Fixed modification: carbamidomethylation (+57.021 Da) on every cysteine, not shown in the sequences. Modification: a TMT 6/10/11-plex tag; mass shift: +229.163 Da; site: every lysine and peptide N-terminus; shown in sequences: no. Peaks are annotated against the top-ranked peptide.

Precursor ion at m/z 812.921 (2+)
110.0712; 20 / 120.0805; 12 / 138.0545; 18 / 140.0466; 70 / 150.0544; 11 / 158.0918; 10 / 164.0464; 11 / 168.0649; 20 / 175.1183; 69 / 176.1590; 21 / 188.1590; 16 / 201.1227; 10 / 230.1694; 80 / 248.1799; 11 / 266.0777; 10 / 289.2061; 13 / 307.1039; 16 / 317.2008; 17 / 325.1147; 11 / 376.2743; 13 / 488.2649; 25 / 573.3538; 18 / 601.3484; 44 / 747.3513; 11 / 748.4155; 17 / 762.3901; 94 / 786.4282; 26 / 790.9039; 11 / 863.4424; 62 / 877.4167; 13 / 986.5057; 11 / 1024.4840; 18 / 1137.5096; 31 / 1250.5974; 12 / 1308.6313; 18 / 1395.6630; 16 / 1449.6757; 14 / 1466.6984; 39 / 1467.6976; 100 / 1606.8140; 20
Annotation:
175.12	y1
762.39	y7
877.42	y8
1024.48	y9
1308.63	y12
317.20	b1
488.26	b3
601.35	b4
748.42	b5
863.44	b6
1137.51	b9
1250.60	b10
158.09	y1-NH3
289.21	a1
573.35	a4
201.12	internal TV
120.08	imm. F
230.17	whole tag
Sequence: SGNLFDCGGLTVR
Confidence: 99%
Mods: only the fixed ones
Elemental formula: C66[13C]4H114N19[15N]O22S
From protein: 3-methyl-2-oxobutanoate dehydrogenase (2-methylpropanoyl-transferring) (NEMVEDRAFT_v1g222088, A7T476)
Position in protein: 101-113
Precursor neutral mass: 1623.827 Da

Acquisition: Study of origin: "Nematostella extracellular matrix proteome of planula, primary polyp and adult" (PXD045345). The sample analysed here came from Nematostella vectensis. Sample conditions: material: decellularized mesoglea (extracellular matrix). Peptides were generated by digestion with trypsin. Data were collected on Q Exactive.